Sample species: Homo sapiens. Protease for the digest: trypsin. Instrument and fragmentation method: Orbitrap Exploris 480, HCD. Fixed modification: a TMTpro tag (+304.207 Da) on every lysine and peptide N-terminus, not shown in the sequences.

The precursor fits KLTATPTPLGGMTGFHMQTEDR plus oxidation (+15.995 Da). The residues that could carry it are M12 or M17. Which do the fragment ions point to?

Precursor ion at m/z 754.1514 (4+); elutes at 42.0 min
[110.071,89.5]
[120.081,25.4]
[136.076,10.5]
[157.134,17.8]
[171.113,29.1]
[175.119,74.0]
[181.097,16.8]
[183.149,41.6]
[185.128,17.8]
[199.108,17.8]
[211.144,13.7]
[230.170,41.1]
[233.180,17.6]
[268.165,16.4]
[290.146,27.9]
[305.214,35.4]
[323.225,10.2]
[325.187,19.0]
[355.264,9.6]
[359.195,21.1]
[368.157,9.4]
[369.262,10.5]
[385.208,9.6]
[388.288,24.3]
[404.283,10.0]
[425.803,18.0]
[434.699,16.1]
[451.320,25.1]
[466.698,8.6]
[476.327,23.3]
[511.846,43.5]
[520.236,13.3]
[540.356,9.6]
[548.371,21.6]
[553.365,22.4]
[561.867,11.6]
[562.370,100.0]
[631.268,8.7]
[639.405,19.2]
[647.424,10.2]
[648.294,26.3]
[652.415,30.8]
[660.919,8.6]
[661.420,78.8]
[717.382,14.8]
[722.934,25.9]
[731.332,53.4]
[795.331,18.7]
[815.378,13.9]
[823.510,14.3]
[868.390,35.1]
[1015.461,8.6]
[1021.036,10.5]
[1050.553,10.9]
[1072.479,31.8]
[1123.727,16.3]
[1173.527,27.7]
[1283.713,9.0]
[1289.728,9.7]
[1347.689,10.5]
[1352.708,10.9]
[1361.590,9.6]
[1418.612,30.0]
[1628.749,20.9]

The site that agrees with y7^2 at 466.698 and y6 at 795.331 is M17 and not M12. With the modification at M17, the peptide reads KLTATPTPLGGMTGFHM[+15.9949]QTEDR.

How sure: 0.99
Explained peaks:
y1 175.119
y2 290.146
y4 520.236
y5 648.294
y6 795.331
y7^2 466.698
b1^2 369.262
b2^2 425.803
b3^2 476.327
b4^2 511.846
b5 1123.727
b5^2 562.370
b7^2 661.420
b11^2 823.510
y5-NH3 631.268
y6-CH4SO 731.332
y7-CH4SO 868.390
y7-CH4SO^2 434.699
y8-CH4SO 1015.461
y9-CH4SO 1072.479
y10-CH4SO 1173.527
y12-CH4SO 1361.590
y13-CH4SO 1418.612
y15-CH4SO 1628.749
b5-H2O^2 553.365
b7-H2O^2 652.415
int LG 171.113
int TP-H2O 181.097
int PL-CO 183.149
int TP 199.108
int PL 211.144
int PLG 268.165
int PLGG 325.187
Imm-H 110.071
Imm-F 120.081
whole tag 305.214